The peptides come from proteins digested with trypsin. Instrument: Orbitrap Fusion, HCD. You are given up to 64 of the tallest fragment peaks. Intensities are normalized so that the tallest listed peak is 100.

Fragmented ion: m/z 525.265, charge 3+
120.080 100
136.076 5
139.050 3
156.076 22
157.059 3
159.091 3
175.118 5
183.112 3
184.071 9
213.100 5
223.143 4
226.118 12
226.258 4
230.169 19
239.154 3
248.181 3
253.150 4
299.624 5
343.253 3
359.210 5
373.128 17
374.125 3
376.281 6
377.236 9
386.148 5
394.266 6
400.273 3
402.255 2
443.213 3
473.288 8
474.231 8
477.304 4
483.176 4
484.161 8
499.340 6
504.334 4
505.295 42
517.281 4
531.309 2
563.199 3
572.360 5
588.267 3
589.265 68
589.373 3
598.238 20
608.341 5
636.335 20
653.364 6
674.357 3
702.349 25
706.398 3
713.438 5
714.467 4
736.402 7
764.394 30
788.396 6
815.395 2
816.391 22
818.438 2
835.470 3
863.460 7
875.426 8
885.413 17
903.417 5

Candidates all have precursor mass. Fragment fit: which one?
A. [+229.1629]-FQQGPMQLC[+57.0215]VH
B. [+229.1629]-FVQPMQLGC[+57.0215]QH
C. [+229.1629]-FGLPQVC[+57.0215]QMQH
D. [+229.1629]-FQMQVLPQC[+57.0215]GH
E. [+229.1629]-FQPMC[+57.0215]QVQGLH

Option D: [+229.1629]-FQMQVLPQC[+57.0215]GH. Count of matched b and y ions: 3 for A, 2 for B, 2 for C, 10 for D and 3 for E.

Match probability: 99%
Annotation: {"120.080": "imm. F", "505.295": "b2", "764.394": "b4", "156.076": "y1", "598.238": "y5", "636.335": "b3", "230.169": "cleaved tag", "373.128": "y3", "226.118": "int PQ", "377.236": "b1", "484.161": "y4-NH3", "736.402": "a4", "863.460": "b5", "213.100": "y2", "299.624": "y5++", "608.341": "a3", "386.148": "int PQC[+57.0215]", "483.176": "y4-H2O", "477.304": "a2", "835.470": "a5"}